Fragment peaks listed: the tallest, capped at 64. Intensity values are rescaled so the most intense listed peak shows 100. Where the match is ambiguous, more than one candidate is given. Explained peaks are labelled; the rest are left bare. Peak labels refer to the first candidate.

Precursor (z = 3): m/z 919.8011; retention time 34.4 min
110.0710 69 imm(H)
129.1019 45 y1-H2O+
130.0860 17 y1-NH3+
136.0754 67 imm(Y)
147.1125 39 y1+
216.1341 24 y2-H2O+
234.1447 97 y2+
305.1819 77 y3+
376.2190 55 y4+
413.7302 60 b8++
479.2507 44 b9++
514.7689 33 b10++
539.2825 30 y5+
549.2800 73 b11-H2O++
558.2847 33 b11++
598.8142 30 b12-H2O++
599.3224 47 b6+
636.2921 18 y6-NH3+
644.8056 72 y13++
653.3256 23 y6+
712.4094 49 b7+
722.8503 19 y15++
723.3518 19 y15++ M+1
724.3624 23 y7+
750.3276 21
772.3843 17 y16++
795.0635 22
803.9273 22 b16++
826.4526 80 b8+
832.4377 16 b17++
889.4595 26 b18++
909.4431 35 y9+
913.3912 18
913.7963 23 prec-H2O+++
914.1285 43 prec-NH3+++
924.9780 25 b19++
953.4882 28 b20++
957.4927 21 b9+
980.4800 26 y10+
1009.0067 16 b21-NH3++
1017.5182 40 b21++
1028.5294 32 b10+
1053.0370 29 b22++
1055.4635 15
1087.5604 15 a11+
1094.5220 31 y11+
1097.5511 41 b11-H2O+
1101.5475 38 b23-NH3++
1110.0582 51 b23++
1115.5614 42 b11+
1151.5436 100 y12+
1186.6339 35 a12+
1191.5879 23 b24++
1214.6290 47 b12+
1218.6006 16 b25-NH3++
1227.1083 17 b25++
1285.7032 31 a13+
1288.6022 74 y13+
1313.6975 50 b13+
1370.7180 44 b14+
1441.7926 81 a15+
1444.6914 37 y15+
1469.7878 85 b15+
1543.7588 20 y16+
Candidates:
  RQGGSIINMASVVGVHGNAGQANYAASK (prob. 50%)
  QRGGSIINMASVVGVHGNAGQANYAASK (prob. 25%)
The peaks leave doubt about the order of one residue pair.
Measured neutral mass: 2756.381 Da

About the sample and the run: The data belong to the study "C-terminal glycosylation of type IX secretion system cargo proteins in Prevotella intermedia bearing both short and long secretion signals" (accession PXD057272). The sample comes from Prevotella intermedia ATCC 25611 = DSM 20706. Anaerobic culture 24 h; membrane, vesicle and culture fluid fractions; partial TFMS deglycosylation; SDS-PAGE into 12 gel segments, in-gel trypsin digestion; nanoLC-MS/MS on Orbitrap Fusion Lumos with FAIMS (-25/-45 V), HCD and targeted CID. Conditions of this sample: strain: ATCC 25611; medium: brain-heart infusion and tryptic soy broth with hemin, vitamin K and cysteine; time: 24 h growth. Enzymatic digestion was performed using trypsin. Data acquired on Orbitrap Fusion Lumos.